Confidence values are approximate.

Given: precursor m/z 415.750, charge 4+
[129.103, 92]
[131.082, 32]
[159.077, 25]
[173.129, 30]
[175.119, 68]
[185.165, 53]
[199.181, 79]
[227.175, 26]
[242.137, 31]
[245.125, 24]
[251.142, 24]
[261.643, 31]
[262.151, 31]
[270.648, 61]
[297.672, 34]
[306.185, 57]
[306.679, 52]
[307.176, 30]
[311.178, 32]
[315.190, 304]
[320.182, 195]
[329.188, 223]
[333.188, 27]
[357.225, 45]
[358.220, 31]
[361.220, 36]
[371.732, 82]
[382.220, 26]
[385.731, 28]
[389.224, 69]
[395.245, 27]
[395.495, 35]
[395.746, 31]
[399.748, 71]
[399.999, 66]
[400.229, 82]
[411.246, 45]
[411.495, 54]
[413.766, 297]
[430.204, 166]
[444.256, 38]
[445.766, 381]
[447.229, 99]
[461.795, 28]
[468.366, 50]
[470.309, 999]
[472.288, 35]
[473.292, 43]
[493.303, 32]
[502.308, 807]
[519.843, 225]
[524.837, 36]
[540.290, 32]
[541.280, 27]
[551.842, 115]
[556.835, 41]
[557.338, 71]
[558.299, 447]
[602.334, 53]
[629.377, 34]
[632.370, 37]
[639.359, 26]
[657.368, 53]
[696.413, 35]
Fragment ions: 131.082 = a2, 159.077 = b2, 175.119 = y1, 199.181 = int LI-28, 227.175 = int LI, 245.125 = y2-17, 262.151 = y2, 270.648 = b5-18(2+), 320.182 = b6-18(2+), 329.188 = b6(2+), 357.225 = y6-64(2+), 361.220 = y3, 385.731 = b7(2+), 389.224 = y6(2+), 399.748 = prec-64(4+), 399.999 = prec-64(4+) M+1, 400.229 = int RDK, 411.246 = prec-18(4+), 411.495 = prec-17(4+), 413.766 = y7-64(2+), 430.204 = b4, 444.256 = y4-64, 445.766 = y7(2+), 447.229 = int IM[Oxidation]VS, 470.309 = y8-64(2+), 493.303 = y8-18(2+), 502.308 = y8(2+), 519.843 = y9-64(2+), 540.290 = b5-18, 551.842 = y9(2+), 557.338 = y5-64, 558.299 = b5, 629.377 = a6, 639.359 = b6-18, 657.368 = b6
Assignment: GTRDKVLIRIM[Oxidation]VSR
Match probability: 90%
Modifications: oxidation on M11; Theoretical neutral mass: 1658.9614 Da

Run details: The sample derives from Homo sapiens. Protease for the digest: trypsin. Peptide fragmentation: HCD.